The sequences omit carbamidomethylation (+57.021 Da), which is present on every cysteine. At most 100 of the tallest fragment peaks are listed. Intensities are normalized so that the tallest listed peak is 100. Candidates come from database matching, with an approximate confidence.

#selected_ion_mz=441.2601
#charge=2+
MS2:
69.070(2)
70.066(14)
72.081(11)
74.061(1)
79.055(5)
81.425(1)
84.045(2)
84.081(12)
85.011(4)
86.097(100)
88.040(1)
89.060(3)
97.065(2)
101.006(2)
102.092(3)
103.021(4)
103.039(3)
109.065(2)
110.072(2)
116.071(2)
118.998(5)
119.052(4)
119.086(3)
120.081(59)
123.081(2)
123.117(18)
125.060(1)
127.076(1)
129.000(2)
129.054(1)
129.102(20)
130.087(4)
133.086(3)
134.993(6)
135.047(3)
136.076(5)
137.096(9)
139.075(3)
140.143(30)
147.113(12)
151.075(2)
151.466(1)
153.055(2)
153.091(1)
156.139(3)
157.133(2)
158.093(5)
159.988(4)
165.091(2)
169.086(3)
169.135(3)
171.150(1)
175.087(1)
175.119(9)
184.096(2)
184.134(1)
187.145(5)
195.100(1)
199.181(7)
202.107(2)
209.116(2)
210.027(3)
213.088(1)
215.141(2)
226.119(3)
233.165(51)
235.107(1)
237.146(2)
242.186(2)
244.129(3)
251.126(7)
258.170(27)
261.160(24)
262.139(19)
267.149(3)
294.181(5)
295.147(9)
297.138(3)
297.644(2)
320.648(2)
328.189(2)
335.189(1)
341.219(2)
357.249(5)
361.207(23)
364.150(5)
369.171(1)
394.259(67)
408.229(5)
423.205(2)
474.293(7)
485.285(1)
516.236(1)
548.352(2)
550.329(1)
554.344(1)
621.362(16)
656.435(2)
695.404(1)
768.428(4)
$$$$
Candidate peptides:
* LFFIVDK (confidence 99%)
Mods: none | Chemical formula: C45H68N8O10 | Mass error: -0.2 ppm | Bonds covered: 6 of 6 | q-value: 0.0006 | From protein: E4 ubiquitin-protein ligase UFD2 (UFD2, P54860) | Protein positions: 264-270 | Organism: Saccharomyces cerevisiae | Observed mass: 880.506 Da | Residues the ladder does not order: none
Fragment ions: 72.08 imm. V; 84.08 imm. K-NH3; 86.10 imm. L/I; 88.04 imm. D; 120.08 imm. F; 129.10 y(1)-H2O; 130.09 y(1)-NH3; 147.11 y(1); 233.17 a(2); 244.13 y(2)-H2O; 261.16 b(2); 262.14 y(2); 328.19 int(IVD); 361.21 y(3); 408.23 b(3); 474.29 y(4); 621.36 y(5); 768.43 y(6)

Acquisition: The study's record names Chlamydomonas reinhardtii and Saccharomyces cerevisiae. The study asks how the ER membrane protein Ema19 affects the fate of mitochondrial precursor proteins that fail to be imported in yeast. The sample: material: cell lysate; medium: full medium with 2% glucose; extract: GFP-Trap co-immunoprecipitation, on-bead tryptic digest. Proteolysis was carried out with trypsin. Data acquired on Q Exactive HF. Fragment peaks have been charge-reduced to 1+ wherever their charge could be determined.